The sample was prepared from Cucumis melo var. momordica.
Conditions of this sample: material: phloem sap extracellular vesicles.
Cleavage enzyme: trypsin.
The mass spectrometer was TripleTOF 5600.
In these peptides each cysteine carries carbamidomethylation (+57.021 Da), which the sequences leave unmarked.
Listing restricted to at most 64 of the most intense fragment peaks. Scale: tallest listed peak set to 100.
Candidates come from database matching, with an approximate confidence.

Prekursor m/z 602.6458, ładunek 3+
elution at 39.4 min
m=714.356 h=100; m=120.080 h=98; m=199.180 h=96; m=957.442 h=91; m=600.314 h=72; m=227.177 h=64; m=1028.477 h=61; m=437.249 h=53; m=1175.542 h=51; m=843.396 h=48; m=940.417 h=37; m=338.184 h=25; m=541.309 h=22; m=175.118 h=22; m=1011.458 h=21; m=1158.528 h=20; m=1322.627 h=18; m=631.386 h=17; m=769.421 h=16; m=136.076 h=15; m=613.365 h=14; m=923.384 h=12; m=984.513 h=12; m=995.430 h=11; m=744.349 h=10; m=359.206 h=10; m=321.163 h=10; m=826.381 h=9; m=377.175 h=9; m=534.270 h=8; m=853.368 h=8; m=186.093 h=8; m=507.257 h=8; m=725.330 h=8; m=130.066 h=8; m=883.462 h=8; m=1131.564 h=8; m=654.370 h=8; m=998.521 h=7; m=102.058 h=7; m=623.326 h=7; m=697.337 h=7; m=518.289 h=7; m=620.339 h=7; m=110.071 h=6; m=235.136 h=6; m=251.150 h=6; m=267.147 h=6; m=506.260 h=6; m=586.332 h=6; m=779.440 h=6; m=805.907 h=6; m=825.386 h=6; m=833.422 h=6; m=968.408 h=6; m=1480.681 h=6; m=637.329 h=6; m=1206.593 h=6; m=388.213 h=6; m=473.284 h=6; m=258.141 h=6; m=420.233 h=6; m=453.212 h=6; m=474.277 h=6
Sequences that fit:
1) LIVGTFFANENYVYR	99%
Mods: none | Backbone bonds with an ion: 12 of 14 | Measured neutral mass: 1804.916 Da | Order not fixed by the main ion series: G4-T5
Marked peaks: F immonium = 120.080 | Y immonium = 136.076 | y(1) = 175.118 | a(2) = 199.180 | b(2) = 227.177 | y(2) = 338.184 | y(3) = 437.249 | int. GTFF = 453.212 | y(4) = 600.314 | b(6)-H2O = 613.365 | b(6) = 631.386 | y(5)-NH3 = 697.337 | y(5) = 714.356 | y(6)-H2O = 825.386 | y(6)-NH3 = 826.381 | y(6) = 843.396 | y(7)-NH3 = 940.417 | y(7) = 957.442 | y(8)-NH3 = 1011.458 | y(8) = 1028.477 | y(9)-NH3 = 1158.528 | y(9) = 1175.542 | b(11) = 1206.593 | y(10) = 1322.627 | y(12) = 1480.681